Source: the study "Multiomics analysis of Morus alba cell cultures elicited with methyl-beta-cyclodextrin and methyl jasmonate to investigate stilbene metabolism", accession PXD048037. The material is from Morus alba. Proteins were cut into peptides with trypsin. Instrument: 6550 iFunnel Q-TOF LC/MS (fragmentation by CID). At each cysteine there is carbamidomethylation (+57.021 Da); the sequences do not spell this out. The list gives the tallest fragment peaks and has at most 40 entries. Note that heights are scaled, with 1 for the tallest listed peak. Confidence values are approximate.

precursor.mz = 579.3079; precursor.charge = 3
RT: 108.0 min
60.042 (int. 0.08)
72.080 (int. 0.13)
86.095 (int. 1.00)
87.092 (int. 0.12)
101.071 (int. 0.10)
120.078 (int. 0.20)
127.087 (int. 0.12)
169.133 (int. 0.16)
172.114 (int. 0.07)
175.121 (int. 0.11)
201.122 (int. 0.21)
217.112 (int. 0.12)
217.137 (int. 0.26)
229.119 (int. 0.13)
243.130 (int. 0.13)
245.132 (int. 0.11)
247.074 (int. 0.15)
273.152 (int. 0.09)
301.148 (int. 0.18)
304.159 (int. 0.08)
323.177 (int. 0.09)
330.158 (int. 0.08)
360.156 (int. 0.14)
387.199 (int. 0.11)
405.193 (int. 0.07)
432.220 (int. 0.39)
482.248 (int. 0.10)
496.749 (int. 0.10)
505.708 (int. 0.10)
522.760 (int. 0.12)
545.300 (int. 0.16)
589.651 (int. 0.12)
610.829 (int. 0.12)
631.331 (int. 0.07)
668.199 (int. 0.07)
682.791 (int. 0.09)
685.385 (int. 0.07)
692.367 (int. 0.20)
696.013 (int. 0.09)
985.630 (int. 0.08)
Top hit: IMDIASLEK(+43.01)FLQER
ID confidence: 0.90
Other possibilities: none close
Modifications: carbamylation on K9; Mass error: +2.5 ppm; Explained intensity: 63%; Cleavages seen: 8 of 13; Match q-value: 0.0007; Measured neutral mass: 1734.902 Da; Order not shown by the fragments: I1-M2, I4-L7, E8-K9
Peak assignments: 86.095 -> immonium L/I; 101.071 -> immonium Q; 120.078 -> immonium F; 175.121 -> y1; 201.122 -> int SL; 217.137 -> a2; 243.130 -> int LE; 245.132 -> b2; 247.074 -> int MD; 273.152 -> y4++; 301.148 -> int EK(+43.01); 304.159 -> y2; 360.156 -> b3; 432.220 -> y3; 496.749 -> y7++; 522.760 -> b9++; 545.300 -> y4; 692.367 -> y5